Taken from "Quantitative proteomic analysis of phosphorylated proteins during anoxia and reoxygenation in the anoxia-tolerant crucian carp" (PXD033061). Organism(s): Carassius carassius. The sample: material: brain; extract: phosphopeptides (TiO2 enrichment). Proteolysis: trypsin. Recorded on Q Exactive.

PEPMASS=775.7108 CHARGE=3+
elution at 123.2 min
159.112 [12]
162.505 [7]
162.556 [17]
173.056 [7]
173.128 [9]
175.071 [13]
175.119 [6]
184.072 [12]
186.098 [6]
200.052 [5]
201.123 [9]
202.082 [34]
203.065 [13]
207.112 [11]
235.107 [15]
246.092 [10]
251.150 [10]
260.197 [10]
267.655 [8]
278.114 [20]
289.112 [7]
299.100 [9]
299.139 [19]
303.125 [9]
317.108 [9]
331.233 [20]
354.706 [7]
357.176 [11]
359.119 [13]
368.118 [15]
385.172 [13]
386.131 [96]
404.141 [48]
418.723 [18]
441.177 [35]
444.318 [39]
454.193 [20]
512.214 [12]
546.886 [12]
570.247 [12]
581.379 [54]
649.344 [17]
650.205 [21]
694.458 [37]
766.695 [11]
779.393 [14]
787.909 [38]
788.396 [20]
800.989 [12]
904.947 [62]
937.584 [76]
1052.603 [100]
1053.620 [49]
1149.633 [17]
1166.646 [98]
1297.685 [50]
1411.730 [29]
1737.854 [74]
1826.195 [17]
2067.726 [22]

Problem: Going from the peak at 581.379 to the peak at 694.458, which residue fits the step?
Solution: The gap is 113.079, which matches leucine or isoleucine (L/I), residue mass 113.084.

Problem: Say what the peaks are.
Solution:
260.197 → y(2) +LK
331.233 → y(3) +A
444.318 → y(4) +L
581.379 → y(5) +H
694.458 → y(6) +I
937.584 → y(9) +GSV
1052.603 → y(10) +N[+0.9840]
1166.646 → y(11) +N
1297.685 → y(12) +M
649.344 → y(12)++
1411.730 → y(13) +N
787.909 → y(14)++ +Y
1737.854 → y(15) +Y
904.947 → y(16)++ +A
203.065 → b(2) +DS
317.108 → b(3) +N
404.141 → b(4) +S
1149.633 → y(11)-NH3
779.393 → y(14)-NH3++
299.100 → b(3)-H2O
386.131 → b(4)-H2O
570.247 → b(6)-H2O
175.071 → a(2)
289.112 → a(3)
173.056 → N[+0.9840]G internal
173.128 → SL-CO internal
184.072 → SN-H2O internal
201.123 → SL internal
202.082 → SN internal
207.112 → AY-CO internal
235.107 → AY internal
246.092 → NM internal
251.150 → IH internal
278.114 → YN internal
441.177 → YYN internal
512.214 → AYYN internal

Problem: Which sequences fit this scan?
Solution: {"DSNSLAYYNMNN[+0.9840]GSVIHLALK": "98%"}

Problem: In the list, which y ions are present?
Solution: y2, y3, y4, y5, y6, y9, y10, y11, y12, y13, y14, y15 and y16.

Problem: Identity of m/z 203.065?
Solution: m/z 203.065 corresponds to b(2), i.e. the first 2 residues (DS), charge 1+.

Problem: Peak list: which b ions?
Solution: b2, b3 and b4.

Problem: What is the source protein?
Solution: Splicing factor 3A subunit 1 (sf3a1, A0A6P6PWV3, Carassius auratus), residues 755 to 775.